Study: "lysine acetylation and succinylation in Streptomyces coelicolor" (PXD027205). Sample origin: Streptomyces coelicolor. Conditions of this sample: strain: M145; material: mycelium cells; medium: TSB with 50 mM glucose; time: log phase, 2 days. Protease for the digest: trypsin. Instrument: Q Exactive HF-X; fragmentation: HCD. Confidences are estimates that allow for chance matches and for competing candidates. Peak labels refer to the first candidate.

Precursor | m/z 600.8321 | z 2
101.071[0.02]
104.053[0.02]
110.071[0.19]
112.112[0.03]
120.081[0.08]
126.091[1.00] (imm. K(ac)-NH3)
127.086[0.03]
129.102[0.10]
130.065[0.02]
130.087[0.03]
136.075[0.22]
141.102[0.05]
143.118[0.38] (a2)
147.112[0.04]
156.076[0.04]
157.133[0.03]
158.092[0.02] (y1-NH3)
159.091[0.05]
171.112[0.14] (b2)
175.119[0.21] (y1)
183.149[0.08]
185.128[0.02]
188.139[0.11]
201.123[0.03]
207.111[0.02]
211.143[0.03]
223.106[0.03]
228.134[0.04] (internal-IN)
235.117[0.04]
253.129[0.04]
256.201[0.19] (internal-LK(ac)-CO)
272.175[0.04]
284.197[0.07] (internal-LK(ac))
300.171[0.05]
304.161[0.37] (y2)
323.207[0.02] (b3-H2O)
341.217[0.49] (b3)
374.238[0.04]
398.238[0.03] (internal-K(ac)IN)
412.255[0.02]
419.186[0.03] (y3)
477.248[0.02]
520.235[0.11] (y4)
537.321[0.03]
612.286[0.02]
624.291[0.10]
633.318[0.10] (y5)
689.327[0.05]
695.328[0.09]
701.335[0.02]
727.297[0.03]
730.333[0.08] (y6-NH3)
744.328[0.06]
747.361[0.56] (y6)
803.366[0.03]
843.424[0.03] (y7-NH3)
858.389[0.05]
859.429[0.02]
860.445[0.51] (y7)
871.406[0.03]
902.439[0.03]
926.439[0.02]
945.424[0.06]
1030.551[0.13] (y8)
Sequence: GLK(ac)INLTDER
Certainty: secure
Mods: acetylation on K3
Formula: C51H89N15O18
Theoretical neutral mass: 1199.6510 Da
Precursor error: -1.1 ppm
Matched intensity: 67%
Protein match: DNA gyrase subunit B (gyrB, P35886)
Protein positions: 226-235
Protein's organism: Streptomyces coelicolor
Measured neutral mass: 1199.650 Da
Order not fixed by the main ion series: G1-L2